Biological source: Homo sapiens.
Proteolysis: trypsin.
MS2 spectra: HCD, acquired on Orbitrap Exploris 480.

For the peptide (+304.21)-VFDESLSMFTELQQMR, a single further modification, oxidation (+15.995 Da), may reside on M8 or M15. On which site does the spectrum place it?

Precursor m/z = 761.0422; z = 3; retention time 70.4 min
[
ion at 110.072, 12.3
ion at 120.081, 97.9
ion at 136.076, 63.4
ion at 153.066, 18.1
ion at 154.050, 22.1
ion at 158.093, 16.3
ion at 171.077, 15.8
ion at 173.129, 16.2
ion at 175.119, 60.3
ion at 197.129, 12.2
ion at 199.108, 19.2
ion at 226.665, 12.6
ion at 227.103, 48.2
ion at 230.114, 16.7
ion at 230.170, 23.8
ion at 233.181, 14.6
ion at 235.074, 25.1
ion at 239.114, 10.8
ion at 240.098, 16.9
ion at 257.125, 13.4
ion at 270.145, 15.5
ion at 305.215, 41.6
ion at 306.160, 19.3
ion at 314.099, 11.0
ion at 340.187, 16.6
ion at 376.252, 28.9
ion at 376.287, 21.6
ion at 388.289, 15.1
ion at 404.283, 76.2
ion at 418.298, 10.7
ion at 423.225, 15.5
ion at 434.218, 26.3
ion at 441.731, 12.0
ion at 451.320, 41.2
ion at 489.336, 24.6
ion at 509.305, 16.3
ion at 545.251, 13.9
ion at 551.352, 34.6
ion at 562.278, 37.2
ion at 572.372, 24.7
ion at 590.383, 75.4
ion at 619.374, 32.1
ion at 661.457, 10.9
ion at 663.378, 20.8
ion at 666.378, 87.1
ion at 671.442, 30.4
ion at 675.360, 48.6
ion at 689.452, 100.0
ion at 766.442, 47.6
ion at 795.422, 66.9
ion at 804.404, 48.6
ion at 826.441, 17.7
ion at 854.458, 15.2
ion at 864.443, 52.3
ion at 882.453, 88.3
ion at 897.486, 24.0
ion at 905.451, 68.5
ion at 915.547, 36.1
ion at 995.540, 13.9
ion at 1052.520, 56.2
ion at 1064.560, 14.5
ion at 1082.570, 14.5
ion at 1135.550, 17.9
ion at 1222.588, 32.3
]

Fits M8, not M15: y5 at 675.360, y7 at 905.451 and y8 at 1052.520. The modified site is M8, giving (+304.21)-VFDESLSM(+15.99)FTELQQMR.

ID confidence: very high, 99%
Matched peaks: 175.12: y1; 306.16: y2; 434.22: y3; 562.28: y4; 675.36: y5; 804.40: y6; 905.45: y7; 1052.52: y8; 404.28: b1; 551.35: b2; 666.38: b3; 795.42: b4; 882.45: b5; 995.54: b6; 1082.57: b7; 158.09: y1-NH3; 545.25: y4-NH3; 1135.55: y9-CH4SO; 1222.59: y10-CH4SO; 864.44: b5-H2O; 1064.56: b7-H2O; 376.29: a1; 854.46: a5; 235.07: internal SM(+15.99); 257.13: internal QQ; 120.08: F immonium; 305.22: whole tag